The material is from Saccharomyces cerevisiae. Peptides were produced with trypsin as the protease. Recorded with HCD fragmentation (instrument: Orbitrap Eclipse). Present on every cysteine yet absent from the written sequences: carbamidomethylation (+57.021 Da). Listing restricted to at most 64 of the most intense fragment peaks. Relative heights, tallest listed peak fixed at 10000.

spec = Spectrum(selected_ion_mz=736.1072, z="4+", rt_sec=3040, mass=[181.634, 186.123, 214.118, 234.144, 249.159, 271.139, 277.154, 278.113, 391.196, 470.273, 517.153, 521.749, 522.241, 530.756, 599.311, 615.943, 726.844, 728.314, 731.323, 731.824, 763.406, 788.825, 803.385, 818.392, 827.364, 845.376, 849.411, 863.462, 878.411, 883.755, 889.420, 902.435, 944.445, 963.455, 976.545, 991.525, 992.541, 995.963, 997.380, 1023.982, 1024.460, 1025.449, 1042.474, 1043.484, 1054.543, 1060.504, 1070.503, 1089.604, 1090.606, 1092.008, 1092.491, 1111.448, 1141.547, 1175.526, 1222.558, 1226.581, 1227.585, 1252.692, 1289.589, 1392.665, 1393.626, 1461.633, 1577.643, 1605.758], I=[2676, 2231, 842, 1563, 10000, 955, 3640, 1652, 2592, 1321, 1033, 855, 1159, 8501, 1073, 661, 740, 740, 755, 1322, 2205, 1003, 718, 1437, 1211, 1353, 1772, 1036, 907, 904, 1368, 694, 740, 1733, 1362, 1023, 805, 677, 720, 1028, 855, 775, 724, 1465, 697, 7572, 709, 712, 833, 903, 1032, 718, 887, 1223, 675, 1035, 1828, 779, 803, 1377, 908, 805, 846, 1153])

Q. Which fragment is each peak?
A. {"234.14": "y2 +SK", "470.27": "y4 +HV", "599.31": "y5 +E", "849.41": "y7 +SY", "963.46": "y8 +N", "1060.50": "y9 +P", "530.76": "y9^2+", "1175.53": "y10 +D", "1289.59": "y11 +N", "1461.63": "y13 +GD", "731.32": "y13^2+", "788.83": "y14^2+ +D", "845.38": "y15^2+ +I", "1092.01": "y19^2+", "1141.55": "y20^2+ +V", "1226.58": "y22^2+ +GI", "277.15": "b2 +LY", "391.20": "b3 +N", "1252.69": "b11", "1043.48": "y9-17", "521.75": "y9-18^2+", "522.24": "y9-17^2+", "1227.59": "b22-18^2+", "249.16": "a2", "186.12": "internal-NV-28", "214.12": "internal-NV", "271.14": "internal-NVG", "278.11": "internal-YN", "731.82": "y13^2+ 13C"}

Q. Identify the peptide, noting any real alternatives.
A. LYNVGIVHGWIIDGDNDPNSYEHVSK
Est. probability: 0.99

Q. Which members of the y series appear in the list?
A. y2, y4, y5, y7, y8, y9, y10, y11, y13, y14, y15, y19, y20 and y22.